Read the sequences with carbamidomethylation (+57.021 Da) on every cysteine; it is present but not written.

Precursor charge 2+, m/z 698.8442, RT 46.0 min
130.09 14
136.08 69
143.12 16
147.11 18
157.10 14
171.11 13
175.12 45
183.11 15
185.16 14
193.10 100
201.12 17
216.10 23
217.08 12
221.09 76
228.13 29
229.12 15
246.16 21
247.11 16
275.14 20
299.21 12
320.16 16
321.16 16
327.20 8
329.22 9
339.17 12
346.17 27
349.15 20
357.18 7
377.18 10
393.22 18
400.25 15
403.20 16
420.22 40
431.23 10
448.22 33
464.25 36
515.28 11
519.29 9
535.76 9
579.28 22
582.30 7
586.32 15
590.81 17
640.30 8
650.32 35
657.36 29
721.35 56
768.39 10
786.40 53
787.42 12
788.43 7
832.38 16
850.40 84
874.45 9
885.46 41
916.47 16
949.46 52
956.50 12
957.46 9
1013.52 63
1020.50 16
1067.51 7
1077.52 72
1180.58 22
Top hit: GYVGAVEAADAM(ox)VK
ID confidence: 99%
PTMs: oxidation on M12; Chemical formula: C60H97N15O21S; Calculated monoisotopic mass: 1395.6704 Da; Error: +2.5 ppm
Matched peaks:
130.09 14 y1-NH3
136.08 69 imm Y
143.12 16 int(AV-CO)
147.11 18 y1
157.10 14 int(VG)
171.11 13 int(AV)
175.12 45 ?
183.11 15 ?
185.16 14 ?
193.10 100 a2
201.12 17 int(VE-CO)
216.10 23 ?
217.08 12 ?
221.09 76 b2
228.13 29 int(VGA)
229.12 15 int(VE)
246.16 21 ?
247.11 16 ?
275.14 20 ?
299.21 12 ?
320.16 16 b3
321.16 16 ?
327.20 8 int(VGAV)
329.22 9 y3-CH4SO
339.17 12 ?
346.17 27 ?
349.15 20 ?
357.18 7 int(GAVE)
377.18 10 b4
393.22 18 y3
400.25 15 y4-CH4SO
403.20 16 ?
420.22 40 a5
431.23 10 ?
448.22 33 b5
464.25 36 y4
515.28 11 y5-CH4SO
519.29 9 ?
535.76 9 ?
579.28 22 y5
582.30 7 ?
586.32 15 y6-CH4SO
590.81 17 ?
640.30 8 ?
650.32 35 y6
657.36 29 y7-CH4SO
721.35 56 y7
768.39 10 ?
786.40 53 y8-CH4SO
787.42 12 ?
788.43 7 ?
832.38 16 y8-H2O
850.40 84 y8
874.45 9 ?
885.46 41 y9-CH4SO
916.47 16 ?
949.46 52 y9
956.50 12 y10-CH4SO
957.46 9 ?
1013.52 63 y11-CH4SO
1020.50 16 y10
1067.51 7 ?
1077.52 72 y11
1180.58 22 ?

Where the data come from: Experimental condition: organism: Homo sapiens (ancient); material: dental calculus; extract: demineralized, SP3 protein extraction. Digestion: trypsin. Source instrument: Q Exactive.